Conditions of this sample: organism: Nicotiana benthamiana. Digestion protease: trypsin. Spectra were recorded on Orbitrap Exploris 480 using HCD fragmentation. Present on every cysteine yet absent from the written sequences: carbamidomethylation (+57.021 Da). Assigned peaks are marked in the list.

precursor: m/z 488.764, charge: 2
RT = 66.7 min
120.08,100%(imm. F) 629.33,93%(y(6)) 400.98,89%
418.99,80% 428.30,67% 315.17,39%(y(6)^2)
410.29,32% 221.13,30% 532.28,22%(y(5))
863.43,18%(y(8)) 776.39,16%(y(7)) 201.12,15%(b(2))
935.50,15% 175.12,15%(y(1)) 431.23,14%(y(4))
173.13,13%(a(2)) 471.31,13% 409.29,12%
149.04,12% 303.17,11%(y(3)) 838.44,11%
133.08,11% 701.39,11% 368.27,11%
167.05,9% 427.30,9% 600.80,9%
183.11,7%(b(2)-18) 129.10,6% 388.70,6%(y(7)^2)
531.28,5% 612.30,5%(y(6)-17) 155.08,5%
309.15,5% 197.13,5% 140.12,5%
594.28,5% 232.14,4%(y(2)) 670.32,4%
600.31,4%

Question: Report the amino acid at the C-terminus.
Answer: Arginine, i.e. R.

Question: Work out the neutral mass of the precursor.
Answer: 975.513 Da, where the mass equals 2 times (m/z − 1.00728).

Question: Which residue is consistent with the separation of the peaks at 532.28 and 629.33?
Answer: The separation is 97.05, consistent with proline (P) at residue mass 97.05.

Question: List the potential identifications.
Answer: LSFPTQAGR
Reliability: 99%

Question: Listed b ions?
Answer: b2.

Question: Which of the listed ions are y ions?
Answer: y1, y2, y3, y4, y5, y6, y7 and y8.

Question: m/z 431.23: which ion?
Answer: Peak at m/z 431.23, assigned y(4): the last 4 residues (QAGR), charge 1+.